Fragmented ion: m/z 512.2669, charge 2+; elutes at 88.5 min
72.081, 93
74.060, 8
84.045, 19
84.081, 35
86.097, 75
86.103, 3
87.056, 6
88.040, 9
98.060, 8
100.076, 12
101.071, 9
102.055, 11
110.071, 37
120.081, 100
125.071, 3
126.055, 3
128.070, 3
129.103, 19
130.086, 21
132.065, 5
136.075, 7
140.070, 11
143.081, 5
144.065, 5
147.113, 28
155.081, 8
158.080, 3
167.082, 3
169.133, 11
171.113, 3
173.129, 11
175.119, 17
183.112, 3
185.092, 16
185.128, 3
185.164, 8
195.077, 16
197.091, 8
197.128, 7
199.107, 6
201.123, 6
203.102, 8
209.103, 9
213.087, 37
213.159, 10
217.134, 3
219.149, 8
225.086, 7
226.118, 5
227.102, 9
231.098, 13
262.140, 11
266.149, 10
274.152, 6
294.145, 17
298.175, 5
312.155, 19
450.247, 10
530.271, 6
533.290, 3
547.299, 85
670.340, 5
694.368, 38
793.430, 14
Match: ETVFPFQR
Match probability: 99%
Mods: none; Molecular formula: C48H70N12O13; Theoretical neutral mass: 1022.5185 Da; Precursor mass error: +0.7 ppm; Explained intensity: 51%; Bond coverage: 5 of 7; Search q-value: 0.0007; Observed mass: 1022.519 Da
Interpreted peaks: 72.081 (Imm-V) | 74.060 (Imm-T) | 84.045 (Imm-E-H2O) | 101.071 (Imm-Q) | 102.055 (a1) | 120.081 (Imm-F) | 173.129 (internal TV-CO) | 175.119 (y1) | 183.112 (internal TV-H2O) | 201.123 (internal TV) | 203.102 (a2) | 213.087 (b2-H2O) | 231.098 (b2) | 274.152 (y4²⁺) | 312.155 (b3-H2O) | 450.247 (y3) | 530.271 (y4-NH3) | 547.299 (y4) | 694.368 (y5) | 793.430 (y6)

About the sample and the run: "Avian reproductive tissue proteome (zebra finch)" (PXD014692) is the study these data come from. Derived from Taeniopygia guttata. The study characterises the germline-restricted chromosome (GRC) of the zebra finch and tests whether GRC-linked gene paralogs are translated. Testes from seven males and ovaries from two females were analysed by gel-fractionated shotgun proteomics, searching for peptides specific to GRC-linked versus autosomal paralogs. Sample details: run type: fraction series; extract: RIPA buffer protein extract, SDS-PAGE in-gel tryptic digest. Peptides were generated by digestion with trypsin. Instrument: Q Exactive, HCD.